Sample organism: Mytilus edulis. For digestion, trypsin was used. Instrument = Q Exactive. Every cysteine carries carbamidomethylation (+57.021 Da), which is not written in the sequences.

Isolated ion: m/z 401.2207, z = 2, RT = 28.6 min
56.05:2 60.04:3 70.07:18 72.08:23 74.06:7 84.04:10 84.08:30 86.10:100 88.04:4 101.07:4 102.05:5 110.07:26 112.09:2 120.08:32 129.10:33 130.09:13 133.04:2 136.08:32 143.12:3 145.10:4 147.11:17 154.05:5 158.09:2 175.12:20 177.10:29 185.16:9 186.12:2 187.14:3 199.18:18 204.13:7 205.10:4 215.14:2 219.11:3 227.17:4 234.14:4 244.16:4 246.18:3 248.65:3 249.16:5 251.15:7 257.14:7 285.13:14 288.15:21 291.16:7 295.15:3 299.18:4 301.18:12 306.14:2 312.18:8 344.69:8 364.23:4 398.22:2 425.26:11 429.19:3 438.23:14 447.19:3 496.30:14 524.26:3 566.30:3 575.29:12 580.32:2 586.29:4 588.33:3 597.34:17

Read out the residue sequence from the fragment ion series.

The precursor, m/z 401.2207 with charge state 2+, has neutral mass 800.427 Da.

y ions read from the C-terminal end; the starting point is water plus a proton (19.018):
y1 175.12: +156.10 = R
y2 312.18: +137.06 = H
y3 425.26: +113.08 = L/I
y4 496.30: +71.04 = A
y5 597.34: +101.04 = T
Taking the last y ion from MH+ leaves 204.09 = a gap, perhaps F + G

From a start of one proton (1.007), the b ions read from the N-terminal end:
b2 205.10: +204.09 = a gap, perhaps F + G
b3 306.14: +101.04 = T

Result: <gap 204.09>TALHR, incomplete where a mass is shown. Mass does not tell L from I, so L stands for either.

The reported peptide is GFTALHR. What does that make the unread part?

204.09 Da is GF, whose residues add up to 204.090.
Calculated mass 800.429 Da; observed 800.427 Da.

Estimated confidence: 0.98
What each peak is:
imm L/I	86.10
imm F	120.08
a2	177.10
imm H	110.07
y1	175.12
y5	597.34
y4	496.30
y3	425.26
y2	312.18
imm T	74.06
int. LH	251.15
b2	205.10
y5++	299.18
y4++	248.65
y2-NH3	295.15
y1-NH3	158.09
b3	306.14
imm R-NH3	112.09
y5-NH3	580.32